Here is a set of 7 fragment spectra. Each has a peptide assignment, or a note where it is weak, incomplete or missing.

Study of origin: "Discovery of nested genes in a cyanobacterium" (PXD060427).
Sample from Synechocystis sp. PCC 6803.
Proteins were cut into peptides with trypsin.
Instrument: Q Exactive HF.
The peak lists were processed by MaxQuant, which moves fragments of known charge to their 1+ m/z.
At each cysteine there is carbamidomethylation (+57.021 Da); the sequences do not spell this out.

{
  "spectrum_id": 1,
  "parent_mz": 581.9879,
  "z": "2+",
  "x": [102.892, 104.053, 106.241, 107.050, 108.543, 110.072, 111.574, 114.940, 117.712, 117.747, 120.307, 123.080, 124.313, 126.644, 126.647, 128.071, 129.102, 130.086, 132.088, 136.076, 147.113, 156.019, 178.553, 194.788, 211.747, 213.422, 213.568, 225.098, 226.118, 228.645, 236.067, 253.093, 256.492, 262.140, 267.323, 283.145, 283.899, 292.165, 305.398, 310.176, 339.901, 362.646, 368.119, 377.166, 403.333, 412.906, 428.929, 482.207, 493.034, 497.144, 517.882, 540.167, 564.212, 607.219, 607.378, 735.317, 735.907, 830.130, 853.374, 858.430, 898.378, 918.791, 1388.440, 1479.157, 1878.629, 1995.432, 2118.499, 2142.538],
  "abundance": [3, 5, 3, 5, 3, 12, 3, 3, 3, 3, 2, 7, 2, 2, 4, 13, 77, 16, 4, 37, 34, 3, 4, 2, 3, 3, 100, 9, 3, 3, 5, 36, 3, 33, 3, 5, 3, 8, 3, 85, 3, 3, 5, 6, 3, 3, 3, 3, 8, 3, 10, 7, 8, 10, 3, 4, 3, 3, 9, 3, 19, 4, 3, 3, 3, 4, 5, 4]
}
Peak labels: none
Rank 1: unidentified

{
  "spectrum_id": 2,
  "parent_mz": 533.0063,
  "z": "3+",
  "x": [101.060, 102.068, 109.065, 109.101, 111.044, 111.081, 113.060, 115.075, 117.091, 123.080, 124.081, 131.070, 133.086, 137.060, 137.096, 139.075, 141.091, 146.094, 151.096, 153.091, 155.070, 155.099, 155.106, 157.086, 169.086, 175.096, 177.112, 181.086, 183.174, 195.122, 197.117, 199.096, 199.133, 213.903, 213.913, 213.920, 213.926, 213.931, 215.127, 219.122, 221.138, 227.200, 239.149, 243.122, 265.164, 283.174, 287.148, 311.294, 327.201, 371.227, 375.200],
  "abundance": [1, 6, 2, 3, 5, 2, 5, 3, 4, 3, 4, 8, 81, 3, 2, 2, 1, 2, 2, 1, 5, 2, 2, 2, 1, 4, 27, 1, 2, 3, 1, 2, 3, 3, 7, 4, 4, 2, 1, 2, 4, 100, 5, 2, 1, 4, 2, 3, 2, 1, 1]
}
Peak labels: none
Rank 1: not identified

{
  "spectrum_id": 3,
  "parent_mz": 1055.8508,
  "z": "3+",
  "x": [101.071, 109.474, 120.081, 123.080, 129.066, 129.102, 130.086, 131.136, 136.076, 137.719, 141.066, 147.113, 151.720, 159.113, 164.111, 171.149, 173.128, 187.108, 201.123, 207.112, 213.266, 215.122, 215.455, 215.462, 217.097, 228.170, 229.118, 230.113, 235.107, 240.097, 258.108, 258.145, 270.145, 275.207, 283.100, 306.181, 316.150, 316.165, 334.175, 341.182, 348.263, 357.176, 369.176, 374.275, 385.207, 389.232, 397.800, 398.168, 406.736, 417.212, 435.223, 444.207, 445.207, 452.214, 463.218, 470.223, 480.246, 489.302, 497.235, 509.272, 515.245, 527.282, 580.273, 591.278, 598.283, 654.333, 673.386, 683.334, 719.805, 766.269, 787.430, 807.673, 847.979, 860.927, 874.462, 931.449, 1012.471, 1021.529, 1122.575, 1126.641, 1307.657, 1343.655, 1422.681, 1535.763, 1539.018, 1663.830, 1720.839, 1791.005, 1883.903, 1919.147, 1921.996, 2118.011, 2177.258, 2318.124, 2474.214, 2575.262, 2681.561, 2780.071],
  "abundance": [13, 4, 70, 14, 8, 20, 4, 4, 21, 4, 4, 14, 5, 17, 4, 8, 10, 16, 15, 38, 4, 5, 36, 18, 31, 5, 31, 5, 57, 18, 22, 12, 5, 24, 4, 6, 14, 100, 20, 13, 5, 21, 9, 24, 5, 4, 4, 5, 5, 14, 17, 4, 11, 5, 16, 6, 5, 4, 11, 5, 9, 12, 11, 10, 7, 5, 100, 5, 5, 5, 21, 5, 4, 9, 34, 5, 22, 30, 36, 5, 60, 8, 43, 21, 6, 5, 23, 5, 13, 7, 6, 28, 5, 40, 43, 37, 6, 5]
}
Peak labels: 101.071 = immonium Q | 120.081 = immonium F | 129.066 = internal GA | 129.102 = y1-H2O | 130.086 = y1-NH3 | 136.076 = immonium Y | 147.113 = y1 | 159.113 = internal SV-CO | 173.128 = internal VT-CO | 187.108 = internal SV | 201.123 = internal VT | 207.112 = a2 | 217.097 = b2-H2O | 228.170 = internal VK | 229.118 = internal VE | 230.113 = internal QT | 235.107 = b2 | 240.097 = internal EQ-H2O | 258.108 = internal EQ | 258.145 = internal TGV | 275.207 = y2 | 306.181 = a3 | 316.150 = internal SVE | 316.165 = b3-H2O | 334.175 = b3 | 357.176 = internal VEQ | 374.275 = y3 | 398.168 = internal SFY | 435.223 = a4 | 444.207 = internal SVEQ | 445.207 = b4-H2O | 463.218 = b4 | 489.302 = y4 | 497.235 = internal VSFY | 527.282 = internal PSDVK | 591.278 = b5 | 654.333 = y12^2+ | 673.386 = y6 | 787.430 = y7 | 860.927 = y17^2+ | 874.462 = y8 | 931.449 = b9-H2O | 1021.529 = y9 | 1122.575 = y10 | 1307.657 = y12 | 1343.655 = y26-NH3^2+ | 1422.681 = y13 | 1535.763 = y14 | 1663.830 = y16 | 1720.839 = y17 | 1883.903 = y18 | 2118.011 = y20 | 2318.124 = y22 | 2474.214 = y24 | 2575.262 = y25
Rank 1: FSVEQTGVTVSFYGGALDGQTFSNPSDVKK - very strong
Formula: C141H213N35O48
Error: +0.1 ppm
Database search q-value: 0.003
Residues whose order the peaks leave open: F1-S2, G7-V8, T9-V10, S11-F12, G15-A16, G19-Q20, P25-S26

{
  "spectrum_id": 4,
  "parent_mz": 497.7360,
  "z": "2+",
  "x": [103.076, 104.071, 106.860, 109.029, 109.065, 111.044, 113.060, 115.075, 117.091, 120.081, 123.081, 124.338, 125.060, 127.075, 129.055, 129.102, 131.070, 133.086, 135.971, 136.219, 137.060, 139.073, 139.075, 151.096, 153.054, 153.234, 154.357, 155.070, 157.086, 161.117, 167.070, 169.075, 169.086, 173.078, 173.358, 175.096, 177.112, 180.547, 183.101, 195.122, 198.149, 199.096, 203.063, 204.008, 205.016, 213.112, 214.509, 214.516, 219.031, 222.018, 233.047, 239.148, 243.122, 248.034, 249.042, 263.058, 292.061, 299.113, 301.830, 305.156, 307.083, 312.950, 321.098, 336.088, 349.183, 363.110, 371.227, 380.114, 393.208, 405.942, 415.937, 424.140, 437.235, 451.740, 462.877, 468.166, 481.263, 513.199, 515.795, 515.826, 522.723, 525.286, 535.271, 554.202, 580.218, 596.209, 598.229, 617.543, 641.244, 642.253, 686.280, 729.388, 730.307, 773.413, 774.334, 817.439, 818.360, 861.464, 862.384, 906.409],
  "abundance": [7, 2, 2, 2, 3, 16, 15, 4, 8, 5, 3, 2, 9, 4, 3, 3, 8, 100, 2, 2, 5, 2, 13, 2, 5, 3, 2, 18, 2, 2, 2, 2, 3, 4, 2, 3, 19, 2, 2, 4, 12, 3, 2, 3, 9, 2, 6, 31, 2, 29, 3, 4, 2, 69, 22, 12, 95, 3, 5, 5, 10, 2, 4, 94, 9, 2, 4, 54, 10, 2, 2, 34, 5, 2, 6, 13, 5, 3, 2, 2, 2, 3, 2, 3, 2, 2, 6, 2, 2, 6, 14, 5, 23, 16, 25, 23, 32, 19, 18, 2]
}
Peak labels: none
Rank 1: not identified

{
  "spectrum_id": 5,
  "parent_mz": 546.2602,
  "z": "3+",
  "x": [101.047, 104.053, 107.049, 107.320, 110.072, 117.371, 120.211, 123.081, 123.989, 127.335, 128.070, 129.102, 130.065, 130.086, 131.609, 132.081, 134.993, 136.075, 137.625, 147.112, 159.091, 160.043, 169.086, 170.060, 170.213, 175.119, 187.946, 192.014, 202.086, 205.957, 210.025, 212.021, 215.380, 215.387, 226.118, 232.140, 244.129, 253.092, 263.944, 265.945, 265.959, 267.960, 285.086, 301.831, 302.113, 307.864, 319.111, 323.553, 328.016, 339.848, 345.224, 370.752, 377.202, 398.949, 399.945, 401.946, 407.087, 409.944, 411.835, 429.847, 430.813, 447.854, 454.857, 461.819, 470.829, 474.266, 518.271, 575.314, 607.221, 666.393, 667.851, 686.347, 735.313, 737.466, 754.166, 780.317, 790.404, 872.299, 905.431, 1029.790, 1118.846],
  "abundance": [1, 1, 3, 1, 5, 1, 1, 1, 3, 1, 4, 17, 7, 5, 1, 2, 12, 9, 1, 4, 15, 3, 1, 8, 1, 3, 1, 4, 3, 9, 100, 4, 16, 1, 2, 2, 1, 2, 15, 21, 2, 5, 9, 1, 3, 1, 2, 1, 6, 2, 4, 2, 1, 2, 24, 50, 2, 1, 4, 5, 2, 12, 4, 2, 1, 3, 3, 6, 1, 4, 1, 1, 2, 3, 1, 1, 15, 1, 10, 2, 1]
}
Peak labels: none
Rank 1: no peptide assigned

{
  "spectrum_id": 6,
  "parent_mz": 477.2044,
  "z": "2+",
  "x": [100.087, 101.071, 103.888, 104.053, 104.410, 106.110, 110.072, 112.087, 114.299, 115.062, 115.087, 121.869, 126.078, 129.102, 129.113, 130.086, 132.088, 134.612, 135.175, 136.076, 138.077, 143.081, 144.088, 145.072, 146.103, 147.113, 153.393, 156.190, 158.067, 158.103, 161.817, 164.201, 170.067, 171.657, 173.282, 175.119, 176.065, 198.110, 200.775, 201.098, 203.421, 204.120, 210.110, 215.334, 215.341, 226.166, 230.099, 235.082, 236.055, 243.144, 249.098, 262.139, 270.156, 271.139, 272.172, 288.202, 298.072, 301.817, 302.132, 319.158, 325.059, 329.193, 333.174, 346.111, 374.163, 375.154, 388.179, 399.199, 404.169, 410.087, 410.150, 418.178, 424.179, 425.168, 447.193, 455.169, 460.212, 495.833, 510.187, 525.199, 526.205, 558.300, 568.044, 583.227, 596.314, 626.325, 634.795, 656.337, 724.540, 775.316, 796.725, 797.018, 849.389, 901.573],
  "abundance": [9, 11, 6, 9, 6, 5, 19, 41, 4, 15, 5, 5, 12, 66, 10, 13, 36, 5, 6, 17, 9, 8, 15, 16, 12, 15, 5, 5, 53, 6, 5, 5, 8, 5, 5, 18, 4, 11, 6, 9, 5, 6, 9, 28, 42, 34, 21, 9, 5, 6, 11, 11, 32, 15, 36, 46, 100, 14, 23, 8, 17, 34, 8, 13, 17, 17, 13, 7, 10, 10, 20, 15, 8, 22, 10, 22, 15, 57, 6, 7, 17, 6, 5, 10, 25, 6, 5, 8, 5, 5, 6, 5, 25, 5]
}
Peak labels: none
Rank 1: not identified

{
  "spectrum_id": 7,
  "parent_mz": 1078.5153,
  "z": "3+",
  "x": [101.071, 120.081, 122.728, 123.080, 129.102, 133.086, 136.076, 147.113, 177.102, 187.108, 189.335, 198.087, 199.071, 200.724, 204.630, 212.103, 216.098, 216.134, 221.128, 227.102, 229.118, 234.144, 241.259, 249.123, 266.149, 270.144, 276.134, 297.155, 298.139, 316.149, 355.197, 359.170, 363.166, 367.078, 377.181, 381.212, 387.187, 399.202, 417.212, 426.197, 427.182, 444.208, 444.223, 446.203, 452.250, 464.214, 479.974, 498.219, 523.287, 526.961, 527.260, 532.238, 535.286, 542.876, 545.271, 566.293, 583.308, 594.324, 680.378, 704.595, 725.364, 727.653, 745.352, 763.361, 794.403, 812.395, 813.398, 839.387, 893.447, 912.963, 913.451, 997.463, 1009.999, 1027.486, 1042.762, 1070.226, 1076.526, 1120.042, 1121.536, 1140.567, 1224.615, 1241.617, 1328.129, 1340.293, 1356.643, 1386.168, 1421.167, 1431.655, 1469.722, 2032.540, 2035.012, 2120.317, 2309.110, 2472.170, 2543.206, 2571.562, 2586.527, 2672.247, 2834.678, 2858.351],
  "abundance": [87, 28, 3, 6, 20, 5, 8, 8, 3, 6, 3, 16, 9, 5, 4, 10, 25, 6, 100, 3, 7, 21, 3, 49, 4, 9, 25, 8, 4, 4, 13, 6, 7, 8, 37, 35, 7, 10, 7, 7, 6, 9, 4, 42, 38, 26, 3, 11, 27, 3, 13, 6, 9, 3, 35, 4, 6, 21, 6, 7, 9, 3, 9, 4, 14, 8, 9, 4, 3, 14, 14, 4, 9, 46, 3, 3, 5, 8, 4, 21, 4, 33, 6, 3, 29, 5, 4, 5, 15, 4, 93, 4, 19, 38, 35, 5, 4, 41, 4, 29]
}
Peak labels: 101.071 = immonium Q | 120.081 = immonium F | 129.102 = y1-H2O | 136.076 = immonium Y | 147.113 = y1 | 187.108 = internal SV | 198.087 = internal QS-H2O | 212.103 = internal PN | 216.098 = internal QS | 216.134 = y2-H2O | 221.128 = a2 | 227.102 = internal PE | 229.118 = internal VE | 234.144 = y2 | 249.123 = b2 | 276.134 = internal FQ | 298.139 = internal SVE-H2O | 316.149 = internal SVE | 355.197 = internal PEK | 359.170 = b3-H2O | 363.166 = internal FQS | 377.181 = b3 | 381.212 = y3 | 387.187 = internal SVEA | 444.208 = internal QSVE | 446.203 = b4-H2O | 452.250 = y4 | 464.214 = b4 | 523.287 = y5 | 545.271 = b5-H2O | 566.293 = internal PNPEK | 583.308 = internal PEKLD | 594.324 = y6 | 725.364 = y7 | 745.352 = b7-H2O | 763.361 = b7 | 812.395 = y8 | 813.398 = y8 M+1 | 913.451 = y9 | 997.463 = b9 | 1027.486 = y10 | 1140.567 = y11 | 1241.617 = y12 | 1356.643 = y13 | 1469.722 = y14 | 2035.012 = y19
Rank 1: TFQSVEAYASDPNPEKLDTINTSMAAAFSK - very strong
Formula: C141H217N35O50S
Error: +0.2 ppm
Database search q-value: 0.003
Residues whose order the peaks leave open: T1-F2, V5-A7, Y8-A9, S10-D11, P12-K16